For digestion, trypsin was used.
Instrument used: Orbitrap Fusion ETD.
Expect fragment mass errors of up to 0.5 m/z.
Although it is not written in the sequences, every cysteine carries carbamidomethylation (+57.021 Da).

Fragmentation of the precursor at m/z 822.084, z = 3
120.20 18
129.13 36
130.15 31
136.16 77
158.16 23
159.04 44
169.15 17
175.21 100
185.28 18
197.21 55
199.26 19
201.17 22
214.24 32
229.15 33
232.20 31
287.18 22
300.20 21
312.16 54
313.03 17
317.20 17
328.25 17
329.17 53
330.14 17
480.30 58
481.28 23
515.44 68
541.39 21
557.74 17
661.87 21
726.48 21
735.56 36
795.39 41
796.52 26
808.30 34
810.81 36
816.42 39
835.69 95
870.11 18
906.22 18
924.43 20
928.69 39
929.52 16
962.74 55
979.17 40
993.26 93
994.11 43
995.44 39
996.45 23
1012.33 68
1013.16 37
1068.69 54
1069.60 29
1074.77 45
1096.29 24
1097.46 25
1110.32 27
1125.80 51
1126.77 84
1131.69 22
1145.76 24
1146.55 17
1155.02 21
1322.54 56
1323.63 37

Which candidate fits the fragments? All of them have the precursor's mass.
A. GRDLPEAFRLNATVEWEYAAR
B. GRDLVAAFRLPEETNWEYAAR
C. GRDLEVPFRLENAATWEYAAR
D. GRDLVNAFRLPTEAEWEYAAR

D, namely GRDLVNAFRLPTEAEWEYAAR.

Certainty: 0.99
Explained peaks: 175.21 = y1, 317.20 = y3, 480.30 = y4, 795.39 = y6, 924.43 = y7, 995.44 = y8, 1322.54 = y11, 870.11 = y14 2+, 962.74 = y16 2+, 1012.33 = y17 2+, 1068.69 = y18 2+, 214.24 = b2, 329.17 = b3, 541.39 = b5, 328.25 = b6 2+, 515.44 = b9 2+, 735.56 = b13 2+, 835.69 = b15 2+, 928.69 = b16 2+, 993.26 = b17 2+, 1074.77 = b18 2+, 1110.32 = b19 2+, 1145.76 = b20 2+, 158.16 = y1-NH3, 300.20 = y3-NH3, 312.16 = b3-NH3, 661.87 = y11 2+ or b12-H2O 2+, 726.48 = b7 or b13-H2O 2+, 816.42 = p-H2O 3+, 120.20 = imm(F), 136.16 = imm(Y), 159.04 = imm(W), 481.28 = y4 M+1, 996.45 = y8 M+1, 1323.63 = y11 M+1